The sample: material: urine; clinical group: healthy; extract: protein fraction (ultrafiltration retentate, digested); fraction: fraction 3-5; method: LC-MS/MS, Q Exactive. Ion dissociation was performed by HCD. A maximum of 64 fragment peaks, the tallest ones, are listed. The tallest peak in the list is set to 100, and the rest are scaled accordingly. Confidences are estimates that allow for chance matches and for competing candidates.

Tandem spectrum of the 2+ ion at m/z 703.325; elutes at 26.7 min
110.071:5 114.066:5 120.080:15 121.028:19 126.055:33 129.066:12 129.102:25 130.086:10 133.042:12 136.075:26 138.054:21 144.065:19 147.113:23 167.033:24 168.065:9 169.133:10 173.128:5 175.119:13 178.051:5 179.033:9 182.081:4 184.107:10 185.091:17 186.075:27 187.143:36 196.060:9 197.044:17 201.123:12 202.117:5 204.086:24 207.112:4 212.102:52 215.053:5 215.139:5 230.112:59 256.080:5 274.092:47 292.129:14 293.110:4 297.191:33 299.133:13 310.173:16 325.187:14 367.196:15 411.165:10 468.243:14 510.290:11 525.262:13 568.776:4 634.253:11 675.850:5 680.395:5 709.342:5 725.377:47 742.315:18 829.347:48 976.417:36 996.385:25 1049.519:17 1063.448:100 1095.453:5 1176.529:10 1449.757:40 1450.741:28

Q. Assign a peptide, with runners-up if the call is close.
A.
  GATISFSC(cam)NTGYK [99%]

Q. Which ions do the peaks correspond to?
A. 120.08: imm(F), 129.07: b2, 129.10: y1-H2O, 130.09: y1-NH3, 133.04: imm(C(cam)), 136.08: imm(Y), 147.11: y1, 202.12: a3, 212.10: b3-H2O, 230.11: b3, 310.17: y2, 325.19: b4-H2O, 367.20: y3, 468.24: y4, 742.32: y6, 829.35: y7, 976.42: y8, 1063.45: y9, 1176.53: y10

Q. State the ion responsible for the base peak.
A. The ion y9 gives the peak at m/z 1063.448; it corresponds to the last 9 residues (SFSCNTGYK), charge 1+.

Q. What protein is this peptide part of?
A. Complement decay-accelerating factor (CD55, P08174), residues 183 to 195.

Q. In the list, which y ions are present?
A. y1, y2, y3, y4, y6, y7, y8, y9 and y10.